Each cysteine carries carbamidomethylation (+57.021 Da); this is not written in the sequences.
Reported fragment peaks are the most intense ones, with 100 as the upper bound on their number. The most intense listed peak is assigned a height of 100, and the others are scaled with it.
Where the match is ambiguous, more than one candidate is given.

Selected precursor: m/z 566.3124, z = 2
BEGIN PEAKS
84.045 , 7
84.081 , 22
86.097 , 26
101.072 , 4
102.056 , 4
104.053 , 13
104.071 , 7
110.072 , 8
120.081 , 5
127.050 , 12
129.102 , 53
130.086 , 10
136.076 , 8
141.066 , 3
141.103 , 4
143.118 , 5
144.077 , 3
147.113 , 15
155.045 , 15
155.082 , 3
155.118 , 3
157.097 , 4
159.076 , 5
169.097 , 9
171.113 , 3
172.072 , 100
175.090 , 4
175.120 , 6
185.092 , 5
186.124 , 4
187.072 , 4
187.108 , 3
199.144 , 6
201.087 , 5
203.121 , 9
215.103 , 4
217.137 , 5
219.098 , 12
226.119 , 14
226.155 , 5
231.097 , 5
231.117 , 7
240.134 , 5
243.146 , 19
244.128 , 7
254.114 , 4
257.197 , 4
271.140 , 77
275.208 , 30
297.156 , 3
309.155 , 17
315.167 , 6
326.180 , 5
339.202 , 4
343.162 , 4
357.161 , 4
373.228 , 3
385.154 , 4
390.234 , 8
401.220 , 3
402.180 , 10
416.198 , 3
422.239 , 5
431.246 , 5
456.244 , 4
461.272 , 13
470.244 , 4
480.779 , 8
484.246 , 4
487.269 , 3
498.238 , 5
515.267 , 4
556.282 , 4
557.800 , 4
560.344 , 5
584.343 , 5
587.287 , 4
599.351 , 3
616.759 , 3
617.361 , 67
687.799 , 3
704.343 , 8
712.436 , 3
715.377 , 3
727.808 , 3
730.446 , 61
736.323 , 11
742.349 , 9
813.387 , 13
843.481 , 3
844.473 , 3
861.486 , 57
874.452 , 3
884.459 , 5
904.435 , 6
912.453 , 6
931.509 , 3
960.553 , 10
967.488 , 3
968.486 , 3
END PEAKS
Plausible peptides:
  GNVMLGVADKK | near certain
Molecular formula: C48H86N14O15S
Theoretical neutral mass: 1130.6118 Da
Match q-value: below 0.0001
From protein: Energy-dependent translational throttle protein EttA (ettA, A0A3G8M7Q9)
Precursor neutral mass: 1130.610 Da
Residues the ladder does not order: G1-N2
Marked peaks:
m/z 147.113: y1+
m/z 275.208: y2+
m/z 390.234: y3+
m/z 461.272: y4+
m/z 560.344: y5+
m/z 617.361: y6+
m/z 730.446: y7+
m/z 861.486: y8+
m/z 431.246: y8++
m/z 960.553: y9+
m/z 480.779: y9++
m/z 172.072: b2+
m/z 271.140: b3+
m/z 402.180: b4+
m/z 515.267: b5+
m/z 129.102: y1-H2O+
m/z 130.086: y1-NH3+
m/z 257.197: y2-H2O+
m/z 599.351: y6-H2O+
m/z 712.436: y7-H2O+
m/z 843.481: y8-H2O+
m/z 422.239: y8-H2O++
m/z 155.045: b2-NH3+
m/z 254.114: b3-NH3+
m/z 385.154: b4-NH3+
m/z 498.238: b5-NH3+
m/z 968.486: b10-NH3+
m/z 144.077: a2+
m/z 243.146: a3+
m/z 487.269: a5+
m/z 557.800: parent-NH3++
m/z 143.118: internal-LG-CO
m/z 157.097: internal-GV
m/z 159.076: internal-AD-CO
m/z 171.113: internal-LG
m/z 187.072: internal-AD
m/z 203.121: internal-VM-CO
m/z 231.117: internal-VM
m/z 244.128: internal-DK
m/z 315.167: internal-ADK
m/z 343.162: internal-GVAD
m/z 401.220: internal-VMLG
m/z 84.081: K-NH3 immonium
m/z 86.097: L/I immonium
m/z 104.053: M immonium

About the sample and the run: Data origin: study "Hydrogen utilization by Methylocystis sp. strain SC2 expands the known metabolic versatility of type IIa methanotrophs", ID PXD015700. organism=Methylocystis hydrogenophila. Sample details: strain: SC2; material: cells. Peptides were generated by digestion with trypsin. Spectra from Q Exactive.